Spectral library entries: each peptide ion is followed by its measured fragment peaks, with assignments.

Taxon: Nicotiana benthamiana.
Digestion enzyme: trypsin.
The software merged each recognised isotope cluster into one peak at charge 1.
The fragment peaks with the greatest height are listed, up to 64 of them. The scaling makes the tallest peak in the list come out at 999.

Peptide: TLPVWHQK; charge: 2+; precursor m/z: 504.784
101.071	78	immonium Q
102.055	61	?
110.071	118	immonium H
120.081	382	?
129.102	361	y1-H2O
130.065	94	?
130.086	97	y1-NH3
136.076	607	?
145.097	170	?
147.113	184	y1
149.045	155	?
159.092	130	immonium W
166.086	239	?
167.055	61	?
169.133	116	?
173.092	153	?
175.119	458	?
187.144	545	a2
194.103	72	?
197.128	215	b2-H2O
211.132	106	?
215.139	275	b2
216.133	69	?
221.128	57	?
233.165	57	?
237.135	166	?
243.134	62	?
274.187	200	?
281.048	208	?
284.139	55	?
299.059	418	?
308.172	67	?
345.974	66	?
387.198	143	?
387.270	74	?
391.200	104	?
406.183	61	?
416.036	110	?
417.034	129	?
421.256	269	?
440.287	85	?
444.220	451	?
496.242	63	?
594.328	58	?
597.335	90	b5
598.308	171	y4
607.283	350	?
663.381	130	?
674.361	133	?
697.375	62	y5
710.420	62	?
743.379	73	?
747.391	55	?
760.406	91	?
761.412	347	?
766.370	160	?
794.431	999	y6
895.414	100	?
936.431	63	?
955.525	69	?
972.458	59	?
1008.475	140	?
1109.593	144	?
1127.604	100	?
Posterior probability: 0.99

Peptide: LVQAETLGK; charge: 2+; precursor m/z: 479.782
101.071	159	immonium Q
102.055	89	immonium E
110.071	150	?
115.086	121	?
120.081	129	?
128.107	40	?
129.102	257	y1-H2O
130.086	95	y1-NH3
136.075	69	?
143.081	59	?
144.081	103	?
147.113	253	y1
157.133	206	?
173.128	108	?
175.119	225	?
177.102	53	?
183.149	56	?
185.128	120	?
185.165	844	a2
197.128	45	?
199.181	71	?
200.103	46	?
200.139	176	?
201.087	51	?
201.123	80	y4-NH3++
204.134	156	y2
213.087	38	?
213.159	211	b2
215.139	61	?
228.135	62	?
246.181	50	?
317.218	67	y3
337.697	68	?
364.703	150	y7-H2O++
409.697	69	?
418.267	103	y4
437.249	47	?
504.276	71	?
547.308	80	y5
575.313	118	?
578.337	75	?
588.335	109	?
589.320	60	?
618.345	337	y6
646.339	42	?
647.299	46	?
675.392	177	?
700.334	52	?
701.420	60	?
704.358	69	?
728.394	86	y7-H2O
729.376	328	y7-NH3
731.430	156	?
732.357	108	?
746.404	593	y7
775.393	230	?
845.472	162	y8
857.410	118	?
940.482	218	?
947.470	41	?
958.493	999	?
1049.526	57	?
1084.529	143	?
1181.577	97	?
Posterior probability: 0.99

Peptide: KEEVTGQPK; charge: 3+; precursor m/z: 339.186
101.071	25	immonium Q
101.107	17	a1
102.055	36	immonium E
110.071	15	?
123.041	73	?
126.091	44	?
128.107	13	?
129.065	11	?
129.102	95	y1-H2O
130.086	22	y1-NH3
141.102	19	?
147.113	47	y1
155.118	10	?
158.092	12	?
169.097	14	?
173.128	495	?
175.119	73	?
181.083	999	?
183.113	16	?
183.149	11	?
186.087	10	?
195.112	14	?
197.128	15	?
201.123	70	?
203.110	19	?
213.122	16	?
220.628	13	?
222.626	13	?
226.155	33	y2-H2O
229.634	29	?
240.134	37	b2-H2O
241.117	12	b2-NH3
244.165	243	y2
258.144	41	b2
278.000	11	?
285.150	12	b5-H2O++
294.155	11	b5++
310.988	21	?
321.012	18	?
346.207	28	?
347.167	92	?
351.166	23	?
355.196	19	y3-NH3
363.198	13	?
369.176	29	b3-H2O
387.187	108	b3
429.246	178	y4
444.244	24	?
458.198	44	?
458.259	19	a4
466.206	16	?
468.245	20	b4-H2O
476.210	465	?
486.256	60	b4
499.287	19	?
509.272	55	?
530.293	153	y5
606.323	196	?
980.503	45	?
Posterior probability: 0.99

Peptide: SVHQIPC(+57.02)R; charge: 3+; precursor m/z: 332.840
101.071	106	immonium Q
110.071	251	immonium H
115.087	49	?
120.081	593	?
129.102	258	?
130.086	102	?
131.081	324	?
136.076	674	?
143.118	111	?
147.113	274	?
159.076	97	?
159.113	274	a2
175.119	598	y1
176.989	51	?
185.165	199	?
187.107	107	b2
197.128	54	?
199.107	80	?
216.605	220	y3++
218.150	57	?
233.165	74	?
235.144	352	?
256.960	65	?
263.139	49	?
266.125	170	?
272.172	213	?
304.160	56	?
324.166	107	b3
331.209	61	?
335.149	199	y2
341.193	96	?
351.214	91	?
387.187	68	?
403.230	596	?
409.231	93	?
415.175	53	y3-NH3
419.214	76	?
432.202	999	y3
432.255	71	?
436.231	74	?
437.234	113	?
439.182	93	?
452.224	223	b4
453.208	354	?
502.298	258	?
508.301	66	?
516.285	233	?
520.287	274	?
529.309	307	?
537.314	519	?
552.277	270	?
566.273	344	?
600.371	62	?
623.326	104	?
644.015	71	?
645.357	77	?
663.329	333	?
665.295	313	?
673.344	47	y5
738.352	370	?
767.405	159	?
810.404	75	y6
878.436	138	?
1217.696	196	?
Posterior probability: 0.99